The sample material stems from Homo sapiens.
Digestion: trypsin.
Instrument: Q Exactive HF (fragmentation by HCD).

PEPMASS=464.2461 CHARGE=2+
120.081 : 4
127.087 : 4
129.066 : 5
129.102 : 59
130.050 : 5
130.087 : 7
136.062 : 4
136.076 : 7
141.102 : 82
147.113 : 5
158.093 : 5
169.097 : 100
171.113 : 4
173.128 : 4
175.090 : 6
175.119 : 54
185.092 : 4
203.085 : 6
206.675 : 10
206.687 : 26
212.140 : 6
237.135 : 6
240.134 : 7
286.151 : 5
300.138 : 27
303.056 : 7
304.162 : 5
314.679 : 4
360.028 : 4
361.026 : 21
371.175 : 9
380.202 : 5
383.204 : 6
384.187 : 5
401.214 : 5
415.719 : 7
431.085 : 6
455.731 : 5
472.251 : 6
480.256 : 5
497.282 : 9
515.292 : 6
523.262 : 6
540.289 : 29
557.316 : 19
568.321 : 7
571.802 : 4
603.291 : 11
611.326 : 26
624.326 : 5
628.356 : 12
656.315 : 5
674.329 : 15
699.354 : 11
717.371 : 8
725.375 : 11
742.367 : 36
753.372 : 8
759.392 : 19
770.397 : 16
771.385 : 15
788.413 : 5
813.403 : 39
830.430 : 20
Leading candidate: PAMAPRER (99%)
Mods: none | Formula: C38H66N14O11S | Error: +2.2 ppm | Share of listed intensity explained: 62% | Backbone bonds with an ion: 6 of 7 | Cleavage: one end was not made by the enzyme | Stretches of unproven order: P5-R6
Peak annotations:
120.081 : 4 "none"
127.087 : 4 "none"
129.066 : 5 "none"
129.102 : 59 "none"
130.050 : 5 "none"
130.087 : 7 "none"
136.062 : 4 "none"
136.076 : 7 "none"
141.102 : 82 "a2"
147.113 : 5 "none"
158.093 : 5 "y1-NH3"
169.097 : 100 "b2"
171.113 : 4 "none"
173.128 : 4 "none"
175.090 : 6 "int(AM-CO)"
175.119 : 54 "y1"
185.092 : 4 "none"
203.085 : 6 "int(AM)"
206.675 : 10 "none"
206.687 : 26 "none"
212.140 : 6 "none"
237.135 : 6 "none"
240.134 : 7 "none"
286.151 : 5 "y2-H2O"
300.138 : 27 "b3"
303.056 : 7 "none"
304.162 : 5 "y2"
314.679 : 4 "y5++"
360.028 : 4 "none"
361.026 : 21 "none"
371.175 : 9 "b4"
380.202 : 5 "y6++"
383.204 : 6 "int(PRE)"
384.187 : 5 "none"
401.214 : 5 "none"
415.719 : 7 "y7++"
431.085 : 6 "none"
455.731 : 5 "precursor-NH3++"
472.251 : 6 "none"
480.256 : 5 "none"
497.282 : 9 "none"
515.292 : 6 "none"
523.262 : 6 "none"
540.289 : 29 "y4-NH3"
557.316 : 19 "y4"
568.321 : 7 "none"
571.802 : 4 "none"
603.291 : 11 "none"
611.326 : 26 "y5-NH3"
624.326 : 5 "b6"
628.356 : 12 "y5"
656.315 : 5 "none"
674.329 : 15 "none"
699.354 : 11 "none"
717.371 : 8 "none"
725.375 : 11 "a7"
742.367 : 36 "y6-NH3"
753.372 : 8 "b7"
759.392 : 19 "y6"
770.397 : 16 "none"
771.385 : 15 "none"
788.413 : 5 "none"
813.403 : 39 "y7-NH3"
830.430 : 20 "y7"